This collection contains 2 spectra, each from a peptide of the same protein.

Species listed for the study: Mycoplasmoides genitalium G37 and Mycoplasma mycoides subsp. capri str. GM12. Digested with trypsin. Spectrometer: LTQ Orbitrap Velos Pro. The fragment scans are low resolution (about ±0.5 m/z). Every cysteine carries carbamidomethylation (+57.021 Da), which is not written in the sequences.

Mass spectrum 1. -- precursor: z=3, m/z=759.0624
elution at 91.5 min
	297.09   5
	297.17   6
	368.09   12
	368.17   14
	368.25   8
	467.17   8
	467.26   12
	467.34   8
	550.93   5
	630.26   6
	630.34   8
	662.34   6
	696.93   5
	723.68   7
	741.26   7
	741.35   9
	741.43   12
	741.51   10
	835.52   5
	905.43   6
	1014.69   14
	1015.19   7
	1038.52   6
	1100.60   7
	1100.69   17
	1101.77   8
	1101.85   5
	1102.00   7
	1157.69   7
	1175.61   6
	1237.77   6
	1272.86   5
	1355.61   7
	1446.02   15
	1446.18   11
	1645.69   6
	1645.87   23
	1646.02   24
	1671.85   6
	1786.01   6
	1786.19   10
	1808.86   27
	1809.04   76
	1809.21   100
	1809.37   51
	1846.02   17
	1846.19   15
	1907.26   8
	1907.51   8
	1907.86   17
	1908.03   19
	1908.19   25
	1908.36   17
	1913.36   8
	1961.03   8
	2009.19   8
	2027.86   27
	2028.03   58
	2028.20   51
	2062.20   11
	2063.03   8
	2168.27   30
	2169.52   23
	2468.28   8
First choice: (-17.03)-QGAGAVYISAHHPDIISVLDTK (0.99)
Ions assigned: 662.34 y6, 1100.69 y10, 550.93 y10++, 1237.77 y11, 1446.02 y13, 723.68 y13++, 1646.02 y15, 1809.21 y16, 905.43 y16++, 1908.19 y17, 297.17 b4, 368.17 b5, 467.26 b6, 630.34 b7, 1038.52 b11, 1175.61 b12, 1272.86 b13, 2028.03 b20, 1014.69 b20++, 1961.03 y18-H2O, 1157.69 b12-H2O, 1101.77 y10 M+1

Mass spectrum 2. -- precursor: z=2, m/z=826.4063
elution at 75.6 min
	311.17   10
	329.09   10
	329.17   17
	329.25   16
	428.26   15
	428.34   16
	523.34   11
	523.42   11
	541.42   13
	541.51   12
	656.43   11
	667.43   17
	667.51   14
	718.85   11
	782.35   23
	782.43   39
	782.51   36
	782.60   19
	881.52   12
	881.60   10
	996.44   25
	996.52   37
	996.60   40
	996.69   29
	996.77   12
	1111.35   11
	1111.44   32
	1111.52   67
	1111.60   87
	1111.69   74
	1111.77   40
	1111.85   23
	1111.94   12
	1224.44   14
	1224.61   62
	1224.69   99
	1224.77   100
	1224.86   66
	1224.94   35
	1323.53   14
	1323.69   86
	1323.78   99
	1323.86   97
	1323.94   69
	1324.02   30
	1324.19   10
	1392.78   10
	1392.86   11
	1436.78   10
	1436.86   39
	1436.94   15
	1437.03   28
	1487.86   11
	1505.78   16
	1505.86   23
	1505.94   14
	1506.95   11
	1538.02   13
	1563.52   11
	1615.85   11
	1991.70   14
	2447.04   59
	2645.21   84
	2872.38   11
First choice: NTIVLDDVDDEYIK (0.99)
Ions assigned: 667.43 y5, 782.43 y6, 881.52 y7, 996.60 y8, 1111.60 y9, 1224.77 y10, 1323.78 y11, 1436.86 y12, 718.85 y12++, 1538.02 y13, 329.17 b3, 428.34 b4, 541.42 b5, 656.43 b6, 1392.86 b12, 1505.86 b13, 311.17 b3-H2O, 523.42 b5-H2O, 1487.86 b13-H2O

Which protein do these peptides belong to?
Ribonucleoside-diphosphate reductase (TS59_0936, A0AAE2EI24, Mycoplasma mycoides).

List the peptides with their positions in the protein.
NTIVLDDVDDEYIK (6-19), QGAGAVYISAHHPDIISVLDTK (252-273).

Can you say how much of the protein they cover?
The coverage comes to 36 of 720 residues, or 5%.